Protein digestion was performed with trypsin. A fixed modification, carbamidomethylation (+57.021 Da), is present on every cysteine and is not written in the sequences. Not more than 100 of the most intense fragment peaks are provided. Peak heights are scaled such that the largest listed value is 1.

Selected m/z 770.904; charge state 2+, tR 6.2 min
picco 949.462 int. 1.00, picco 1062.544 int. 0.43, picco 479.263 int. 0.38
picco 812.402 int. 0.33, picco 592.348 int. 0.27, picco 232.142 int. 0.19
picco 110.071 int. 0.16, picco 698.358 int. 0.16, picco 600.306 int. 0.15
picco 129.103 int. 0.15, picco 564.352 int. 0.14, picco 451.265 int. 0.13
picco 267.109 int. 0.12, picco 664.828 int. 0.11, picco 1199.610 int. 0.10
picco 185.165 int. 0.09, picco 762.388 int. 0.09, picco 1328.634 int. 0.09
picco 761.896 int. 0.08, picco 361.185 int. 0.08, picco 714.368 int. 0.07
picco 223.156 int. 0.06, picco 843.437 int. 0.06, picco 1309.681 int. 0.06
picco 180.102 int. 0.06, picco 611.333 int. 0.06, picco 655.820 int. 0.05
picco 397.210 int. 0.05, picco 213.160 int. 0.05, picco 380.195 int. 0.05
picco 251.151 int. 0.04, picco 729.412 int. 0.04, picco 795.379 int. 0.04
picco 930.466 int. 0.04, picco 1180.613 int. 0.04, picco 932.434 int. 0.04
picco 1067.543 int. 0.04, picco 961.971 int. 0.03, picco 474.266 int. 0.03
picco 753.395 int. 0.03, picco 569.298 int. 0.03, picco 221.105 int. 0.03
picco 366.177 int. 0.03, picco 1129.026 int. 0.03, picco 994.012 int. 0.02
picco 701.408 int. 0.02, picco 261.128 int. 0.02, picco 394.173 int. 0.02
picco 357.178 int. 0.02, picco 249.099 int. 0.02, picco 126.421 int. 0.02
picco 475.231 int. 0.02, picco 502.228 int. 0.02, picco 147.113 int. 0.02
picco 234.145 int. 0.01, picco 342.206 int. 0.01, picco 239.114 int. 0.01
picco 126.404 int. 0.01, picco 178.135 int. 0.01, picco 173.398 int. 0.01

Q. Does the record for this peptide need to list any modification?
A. No modifications to list.

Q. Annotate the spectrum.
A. imm H at 110.071 | a2 at 185.165 | b2 at 213.160 | internal HI-CO at 223.156 | y2 at 232.142 | internal EH-CO at 239.114 | internal EH-H2O at 249.099 | internal HI at 251.151 | internal EH at 267.109 | b3 at 342.206 | y3 at 361.185 | internal VEH at 366.177 | internal EHI at 380.195 | a4 at 451.265 | y4 at 474.266 | y8++ at 475.231 | b4 at 479.263 | a5 at 564.352 | b5 at 592.348 | y10++ at 600.306 | y5 at 611.333 | y11-H2O++ at 655.820 | y11++ at 664.828 | y6 at 698.358 | a6 at 701.408 | y12++ at 714.368 | b6 at 729.412 | precursor-H2O++ at 761.896 | precursor-NH3++ at 762.388 | y7-NH3 at 795.379 | y7 at 812.402 | b7 at 843.437 | b8 at 930.466 | y8-NH3 at 932.434 | y8 at 949.462 | y9 at 1062.544 | b9 at 1067.543 | b10 at 1180.613 | y10 at 1199.610 | b11 at 1309.681 | y11 at 1328.634

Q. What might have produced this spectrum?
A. {"LVEHIHNSHIEGR": "99%"}

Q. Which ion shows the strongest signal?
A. The signal at m/z 949.462 is annotated y8: the last 8 residues (HNSHIEGR), charge 1+.

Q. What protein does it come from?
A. C2H2-type domain-containing protein (SMACR_02926, A0A8S8ZYW4), residues 118 to 130.

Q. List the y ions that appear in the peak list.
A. y2, y3, y4, y5, y6, y7, y8, y9, y10, y11 and y12.